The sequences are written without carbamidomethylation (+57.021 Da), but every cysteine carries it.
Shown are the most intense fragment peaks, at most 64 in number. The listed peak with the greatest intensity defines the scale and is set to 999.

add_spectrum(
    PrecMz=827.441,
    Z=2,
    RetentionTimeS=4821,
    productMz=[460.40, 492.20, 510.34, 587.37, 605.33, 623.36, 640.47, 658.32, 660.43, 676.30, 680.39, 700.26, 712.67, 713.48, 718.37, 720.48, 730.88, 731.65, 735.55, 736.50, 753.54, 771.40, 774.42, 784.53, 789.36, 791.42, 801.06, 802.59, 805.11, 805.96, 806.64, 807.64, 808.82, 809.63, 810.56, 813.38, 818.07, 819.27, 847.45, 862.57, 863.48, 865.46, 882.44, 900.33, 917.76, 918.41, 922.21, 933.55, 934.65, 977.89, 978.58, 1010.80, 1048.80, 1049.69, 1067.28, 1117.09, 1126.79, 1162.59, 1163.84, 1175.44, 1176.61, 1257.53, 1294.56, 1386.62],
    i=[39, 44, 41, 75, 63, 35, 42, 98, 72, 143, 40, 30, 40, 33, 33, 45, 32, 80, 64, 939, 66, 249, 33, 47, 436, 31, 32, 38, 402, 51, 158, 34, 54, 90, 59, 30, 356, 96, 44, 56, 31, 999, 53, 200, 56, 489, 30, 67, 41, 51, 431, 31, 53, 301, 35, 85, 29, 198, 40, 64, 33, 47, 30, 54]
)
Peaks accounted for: y4 (510.34), y6 +PE (736.50), y7 +E (865.46), y8 +L (978.58), y9 +A (1049.69), y10 +L (1162.59), b6 (605.33), b7 +A (676.30), b8 +L (789.36), b9 +E (918.41), b12 +PEL (1257.53), b13 +E (1386.62), y6-H2O (718.37), y7-H2O (847.45), b6-H2O (587.37), b7-H2O (658.32), b8-H2O (771.40), b9-H2O (900.33), precursor-H2O(2+) (818.07)
Putative peptide: ASSFVLALEPELESR(+6)
Estimated confidence: 0.99
Modifications: a heavy SILAC label on R15; Matched intensity: 67%; Protein match: Dolichyl-diphosphooligosaccharide--protein glycosyltransferase subunit 1 (Rpn1, Q91YQ5); Location: 67-81; Organism: Mus musculus; Neutral mass: 1652.867 Da; Order not shown by the fragments: A1-V5, P10-E11, S14-R15

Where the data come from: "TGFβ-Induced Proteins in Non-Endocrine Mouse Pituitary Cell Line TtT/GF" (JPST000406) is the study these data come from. Sample source (organism): Mus musculus. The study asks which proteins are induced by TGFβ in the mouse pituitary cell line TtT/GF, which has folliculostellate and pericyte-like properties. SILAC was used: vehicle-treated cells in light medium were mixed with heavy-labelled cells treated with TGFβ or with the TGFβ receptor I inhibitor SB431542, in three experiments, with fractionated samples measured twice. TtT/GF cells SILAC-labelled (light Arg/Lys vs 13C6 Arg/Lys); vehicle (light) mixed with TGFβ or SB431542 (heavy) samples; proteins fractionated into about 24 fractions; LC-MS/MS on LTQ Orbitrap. Sample details: strain: TtT/GF; material: cultured cells; silac mix: vehicle (light) and TGFβ (heavy); fraction: fraction 3. Protein digestion was performed with trypsin. Data were collected on LTQ Orbitrap. Low-resolution MS/MS; allow 0.5 m/z on fragment masses.